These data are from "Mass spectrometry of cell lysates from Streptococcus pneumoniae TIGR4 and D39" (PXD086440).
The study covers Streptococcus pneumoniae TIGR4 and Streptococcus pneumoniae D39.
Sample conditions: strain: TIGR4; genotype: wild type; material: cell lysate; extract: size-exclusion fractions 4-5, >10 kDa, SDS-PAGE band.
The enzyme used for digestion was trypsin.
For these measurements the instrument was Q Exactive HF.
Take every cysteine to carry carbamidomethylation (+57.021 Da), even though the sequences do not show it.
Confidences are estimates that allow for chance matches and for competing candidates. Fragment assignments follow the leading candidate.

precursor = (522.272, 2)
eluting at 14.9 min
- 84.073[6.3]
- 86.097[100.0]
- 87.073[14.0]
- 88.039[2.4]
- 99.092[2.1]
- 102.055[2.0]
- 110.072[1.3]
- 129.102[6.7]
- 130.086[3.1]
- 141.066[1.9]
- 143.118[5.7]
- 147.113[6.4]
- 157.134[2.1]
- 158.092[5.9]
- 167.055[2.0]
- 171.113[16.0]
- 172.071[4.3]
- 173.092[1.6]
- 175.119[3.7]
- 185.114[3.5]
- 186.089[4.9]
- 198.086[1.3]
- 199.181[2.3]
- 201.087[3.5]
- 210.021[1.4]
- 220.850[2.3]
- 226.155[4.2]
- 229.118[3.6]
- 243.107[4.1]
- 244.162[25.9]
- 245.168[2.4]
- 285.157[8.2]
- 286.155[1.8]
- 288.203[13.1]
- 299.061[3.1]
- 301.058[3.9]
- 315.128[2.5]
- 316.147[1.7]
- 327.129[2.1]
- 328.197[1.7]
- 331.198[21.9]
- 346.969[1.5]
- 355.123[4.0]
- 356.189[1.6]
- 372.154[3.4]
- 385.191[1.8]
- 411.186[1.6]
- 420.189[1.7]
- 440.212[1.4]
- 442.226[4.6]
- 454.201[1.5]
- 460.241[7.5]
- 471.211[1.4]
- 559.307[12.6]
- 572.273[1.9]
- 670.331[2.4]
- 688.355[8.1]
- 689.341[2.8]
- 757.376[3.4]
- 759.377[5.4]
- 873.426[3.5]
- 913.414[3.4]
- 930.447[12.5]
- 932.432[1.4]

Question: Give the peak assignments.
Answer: y1 at 147.11, y2 at 244.16, y3 at 331.20, y4 at 460.24, y5 at 559.31, y6 at 688.36, y7 at 759.38, y8 at 873.43, y9 at 930.45, b2 at 171.11, b3 at 285.16, b4 at 356.19, y1-H2O at 129.10, y1-NH3 at 130.09, y2-H2O at 226.16, y4-H2O at 442.23, y6-H2O at 670.33, y9-NH3 at 913.41, a2 at 143.12, a4 at 328.20, GN internal at 172.07, AE-CO internal at 173.09, AE internal at 201.09, EV internal at 229.12, GNA internal at 243.11, NAE internal at 315.13, VES internal at 316.15, L/I immonium at 86.10, E immonium at 102.06

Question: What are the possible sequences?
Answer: IGNAEVESPK
Estimated probability: 0.99
Close rivals: none close

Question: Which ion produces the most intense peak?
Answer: It is L/I immonium at m/z 86.097: the immonium ion of leucine or isoleucine.

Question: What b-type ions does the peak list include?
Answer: b2, b3 and b4.

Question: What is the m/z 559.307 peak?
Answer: The signal at m/z 559.307 corresponds to y5, namely the last 5 residues (VESPK), charge 1+.

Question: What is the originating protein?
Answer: Anaerobic ribonucleoside-triphosphate reductase (nrdD, A0A0H2ZR20, Streptococcus pneumoniae), residues 204 to 213.